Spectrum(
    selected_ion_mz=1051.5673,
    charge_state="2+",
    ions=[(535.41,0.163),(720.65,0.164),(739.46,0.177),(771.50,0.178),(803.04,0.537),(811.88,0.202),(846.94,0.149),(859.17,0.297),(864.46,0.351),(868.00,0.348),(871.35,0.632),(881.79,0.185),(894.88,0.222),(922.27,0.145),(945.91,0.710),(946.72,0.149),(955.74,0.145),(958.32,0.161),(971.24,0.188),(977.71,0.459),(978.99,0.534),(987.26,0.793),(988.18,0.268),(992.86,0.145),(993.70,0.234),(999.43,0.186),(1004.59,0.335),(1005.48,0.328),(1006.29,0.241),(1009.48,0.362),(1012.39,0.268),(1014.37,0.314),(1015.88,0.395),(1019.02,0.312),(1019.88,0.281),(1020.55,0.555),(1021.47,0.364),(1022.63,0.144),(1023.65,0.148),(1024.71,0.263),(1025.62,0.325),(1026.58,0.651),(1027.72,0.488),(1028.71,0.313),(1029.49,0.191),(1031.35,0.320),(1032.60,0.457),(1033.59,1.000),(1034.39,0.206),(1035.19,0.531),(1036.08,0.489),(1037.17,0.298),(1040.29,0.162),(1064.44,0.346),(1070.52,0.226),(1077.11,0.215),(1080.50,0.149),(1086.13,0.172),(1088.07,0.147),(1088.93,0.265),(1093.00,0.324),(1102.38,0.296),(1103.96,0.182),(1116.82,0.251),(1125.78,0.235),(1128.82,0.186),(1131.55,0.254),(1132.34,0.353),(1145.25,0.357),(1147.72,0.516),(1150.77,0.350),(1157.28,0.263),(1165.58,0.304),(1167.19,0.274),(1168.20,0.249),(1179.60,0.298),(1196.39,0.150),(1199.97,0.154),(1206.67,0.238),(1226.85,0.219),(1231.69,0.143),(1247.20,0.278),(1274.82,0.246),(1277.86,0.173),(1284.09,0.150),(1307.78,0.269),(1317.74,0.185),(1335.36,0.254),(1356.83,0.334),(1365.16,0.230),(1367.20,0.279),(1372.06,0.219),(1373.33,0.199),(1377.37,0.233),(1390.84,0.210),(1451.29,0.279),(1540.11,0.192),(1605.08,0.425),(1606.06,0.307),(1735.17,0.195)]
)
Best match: IVGVEPTESNVLSGGKPGPHK - 0.90
Chemical formula: C92H152N26O30; Precursor mass error: +1.6 ppm; Matched intensity: 17%; Cleavages seen: 8 of 20; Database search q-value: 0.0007; Order not fixed by the main ion series: I1-V2, G3-E5, P6-E8, S9-N10, S13-G14, G15-K16, P17-K21
Annotated peaks: 535.41 y5; 720.65 y7 +GK; 864.46 y9 +SG; 977.71 y10 +L; 1277.86 y13 +SNV; 1605.08 y16 +PTE; 803.04 y16++; 945.91 y19++ +GVE; 1026.58 b10; 1125.78 b11 +V; 1307.78 b13-H2O; 1027.72 b10 M+1; 1606.06 y16 M+1

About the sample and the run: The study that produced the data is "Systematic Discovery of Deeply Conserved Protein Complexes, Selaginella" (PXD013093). Origin (species): Selaginella moellendorffii. Peptides were produced with trypsin as the protease. What were the spectra measured on? Orbitrap Fusion Lumos. Expect fragment mass errors of up to 0.5 m/z.